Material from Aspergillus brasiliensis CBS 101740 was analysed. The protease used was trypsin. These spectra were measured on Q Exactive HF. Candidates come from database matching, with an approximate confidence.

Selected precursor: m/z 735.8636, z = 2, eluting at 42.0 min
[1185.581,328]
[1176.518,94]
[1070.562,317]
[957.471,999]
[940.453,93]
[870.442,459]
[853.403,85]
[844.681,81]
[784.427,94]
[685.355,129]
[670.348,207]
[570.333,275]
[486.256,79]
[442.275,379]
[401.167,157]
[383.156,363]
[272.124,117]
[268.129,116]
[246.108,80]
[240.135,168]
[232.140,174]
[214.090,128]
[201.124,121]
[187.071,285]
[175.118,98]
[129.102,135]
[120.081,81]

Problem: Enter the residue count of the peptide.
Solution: Its length is 14 residues.

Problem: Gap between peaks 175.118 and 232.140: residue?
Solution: The match is glycine (G): gap 57.022, residue mass 57.021.

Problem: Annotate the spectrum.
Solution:
ion	m/z
y1	175.118
b2	187.071
LS internal	201.124
y2	232.140
b3-H2O	268.129
GVD internal	272.124
b4-H2O	383.156
b4	401.167
y4	442.275
y5	570.333
y6	685.355
y8-NH3	853.403
y8	870.442
y9-NH3	940.453
y9	957.471
y10	1070.562
y11	1185.581

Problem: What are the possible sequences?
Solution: EGVDLSGQDQPLGR
How sure: high